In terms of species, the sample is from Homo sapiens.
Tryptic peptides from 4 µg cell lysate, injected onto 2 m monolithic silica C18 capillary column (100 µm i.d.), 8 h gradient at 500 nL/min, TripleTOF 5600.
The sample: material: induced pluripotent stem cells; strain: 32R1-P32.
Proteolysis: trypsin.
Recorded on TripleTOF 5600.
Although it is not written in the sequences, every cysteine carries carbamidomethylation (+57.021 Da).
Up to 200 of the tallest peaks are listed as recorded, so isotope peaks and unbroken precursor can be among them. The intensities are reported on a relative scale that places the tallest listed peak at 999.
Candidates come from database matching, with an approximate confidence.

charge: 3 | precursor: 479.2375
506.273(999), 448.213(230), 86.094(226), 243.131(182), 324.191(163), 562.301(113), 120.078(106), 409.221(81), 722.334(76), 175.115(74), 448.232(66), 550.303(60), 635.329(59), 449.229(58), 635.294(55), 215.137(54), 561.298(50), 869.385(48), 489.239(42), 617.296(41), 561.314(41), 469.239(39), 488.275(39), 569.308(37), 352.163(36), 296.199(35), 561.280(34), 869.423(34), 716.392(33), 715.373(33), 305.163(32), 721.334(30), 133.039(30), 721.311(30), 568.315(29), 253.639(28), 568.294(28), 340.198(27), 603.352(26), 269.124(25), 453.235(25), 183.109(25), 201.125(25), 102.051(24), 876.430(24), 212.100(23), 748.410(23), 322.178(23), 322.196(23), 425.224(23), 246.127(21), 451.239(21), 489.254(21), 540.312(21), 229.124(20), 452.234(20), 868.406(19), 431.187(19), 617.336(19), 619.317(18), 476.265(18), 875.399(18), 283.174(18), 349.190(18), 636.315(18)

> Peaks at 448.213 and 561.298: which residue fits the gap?
Between the peaks lies a gap of 113.085, matching leucine or isoleucine (L/I), for which the residue mass is 113.084.

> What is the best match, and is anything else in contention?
{"VTGPGGVFCIGSER": "99%"}

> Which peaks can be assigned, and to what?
[(86.094, "imm(L/I)"), (120.078, "imm(F)"), (175.115, "y1"), (201.125, "b2"), (269.124, "int GPGG"), (352.163, "y6-H2O++"), (431.187, "y4-NH3"), (448.213, "y4"), (469.239, "b6"), (540.312, "a7"), (550.303, "b7-H2O"), (561.298, "y5"), (568.315, "b7"), (715.373, "b8"), (721.334, "y6"), (868.406, "y7"), (875.399, "b9")]

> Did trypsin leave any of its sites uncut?
None present.